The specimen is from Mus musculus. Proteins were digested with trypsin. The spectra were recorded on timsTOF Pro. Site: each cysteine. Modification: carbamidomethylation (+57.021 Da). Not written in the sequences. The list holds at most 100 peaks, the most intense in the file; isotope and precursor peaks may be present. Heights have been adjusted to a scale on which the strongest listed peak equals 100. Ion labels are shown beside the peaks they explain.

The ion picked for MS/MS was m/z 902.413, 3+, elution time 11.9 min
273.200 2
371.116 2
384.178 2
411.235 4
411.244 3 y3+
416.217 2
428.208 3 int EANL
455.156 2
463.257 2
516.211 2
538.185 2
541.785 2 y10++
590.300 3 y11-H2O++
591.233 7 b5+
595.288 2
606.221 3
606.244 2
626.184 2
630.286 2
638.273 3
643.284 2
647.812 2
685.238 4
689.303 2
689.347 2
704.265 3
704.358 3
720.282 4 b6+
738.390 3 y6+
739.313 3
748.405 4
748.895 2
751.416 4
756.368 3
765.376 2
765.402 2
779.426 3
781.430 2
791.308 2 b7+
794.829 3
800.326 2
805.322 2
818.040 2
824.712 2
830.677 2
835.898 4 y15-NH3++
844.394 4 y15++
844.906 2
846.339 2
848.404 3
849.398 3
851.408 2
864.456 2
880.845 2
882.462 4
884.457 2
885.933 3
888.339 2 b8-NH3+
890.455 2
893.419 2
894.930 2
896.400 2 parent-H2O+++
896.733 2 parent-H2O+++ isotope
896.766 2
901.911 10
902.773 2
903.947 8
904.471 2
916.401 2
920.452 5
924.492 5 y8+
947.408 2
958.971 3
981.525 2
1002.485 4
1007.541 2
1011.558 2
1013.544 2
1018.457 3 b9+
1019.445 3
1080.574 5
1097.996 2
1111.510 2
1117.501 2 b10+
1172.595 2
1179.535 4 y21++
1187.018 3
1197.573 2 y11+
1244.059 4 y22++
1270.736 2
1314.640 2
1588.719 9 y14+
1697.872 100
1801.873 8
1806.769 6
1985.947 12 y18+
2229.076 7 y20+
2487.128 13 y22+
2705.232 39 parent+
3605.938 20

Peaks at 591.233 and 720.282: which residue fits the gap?
The interval measures 129.049 and matches glutamate (E), residue mass 129.043.

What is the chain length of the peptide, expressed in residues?
Length: 24 residues.

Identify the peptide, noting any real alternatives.
FAEENEANLVDFEDASSVNNVHVR [near certain]

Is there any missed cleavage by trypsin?
Zero.

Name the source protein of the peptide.
CD109 antigen (Cd109, Q8R422), residues 666 to 689.

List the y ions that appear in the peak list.
y3, y6, y8, y10, y11, y14, y15, y18, y20, y21 and y22.

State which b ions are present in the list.
b5, b6, b7, b9 and b10.